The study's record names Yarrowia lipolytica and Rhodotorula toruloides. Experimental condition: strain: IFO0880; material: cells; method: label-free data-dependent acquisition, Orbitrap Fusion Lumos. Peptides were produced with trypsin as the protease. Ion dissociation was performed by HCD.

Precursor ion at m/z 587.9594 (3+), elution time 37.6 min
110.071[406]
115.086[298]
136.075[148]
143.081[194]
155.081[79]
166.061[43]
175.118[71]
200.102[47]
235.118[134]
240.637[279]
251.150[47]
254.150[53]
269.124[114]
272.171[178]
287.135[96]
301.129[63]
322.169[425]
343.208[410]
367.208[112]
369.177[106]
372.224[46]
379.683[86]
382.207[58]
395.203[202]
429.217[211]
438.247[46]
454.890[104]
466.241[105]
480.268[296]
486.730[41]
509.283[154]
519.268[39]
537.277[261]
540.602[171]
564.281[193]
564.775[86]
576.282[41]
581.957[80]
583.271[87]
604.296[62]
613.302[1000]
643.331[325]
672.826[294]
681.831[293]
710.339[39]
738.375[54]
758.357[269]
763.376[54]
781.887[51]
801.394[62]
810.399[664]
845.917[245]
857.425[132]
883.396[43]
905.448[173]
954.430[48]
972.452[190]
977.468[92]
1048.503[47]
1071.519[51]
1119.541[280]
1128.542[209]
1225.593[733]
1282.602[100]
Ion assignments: 110.071 imm. H, 115.086 a2, 136.075 imm. Y, 143.081 b2, 155.081 internal PG, 175.118 y1, 200.102 b3, 235.118 internal HP, 240.637 y4^2, 251.150 internal IH, 254.150 internal PGV, 269.124 b4-H2O, 272.171 y2, 287.135 b4, 301.129 internal YH, 322.169 y5^2, 343.208 y3, 369.177 internal PGVD, 379.683 y6^2, 382.207 b5-H2O, 395.203 internal GSIH, 429.217 y7^2, 480.268 y4, 486.730 y8^2, 509.283 a6, 519.268 b6-H2O, 537.277 b6, 540.602 y15^3, 564.281 y16^3, 564.775 y10^2, 581.957 precursor-H2O^3, 583.271 internal PGVDVD, 604.296 y11-H2O^2, 613.302 y11^2, 643.331 y5, 672.826 y12-H2O^2, 681.831 y12^2, 710.339 b14^2, 738.375 y13^2, 758.357 y6, 781.887 y14^2, 801.394 y15-H2O^2, 810.399 y15^2, 845.917 y16^2, 857.425 y7, 905.448 b10, 972.452 y8, 1071.519 y9, 1119.541 b12, 1128.542 y10, 1225.593 y11, 1282.602 b13
Proposed peptide: AAGSIHPGVDVDYHAPR (99%)
PTMs: none; Chemical formula: C77H116N24O24; Matched intensity: 93%; Bond coverage: 16 of 16; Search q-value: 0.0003; Precursor neutral mass: 1760.856 Da; Order not fixed by the main ion series: none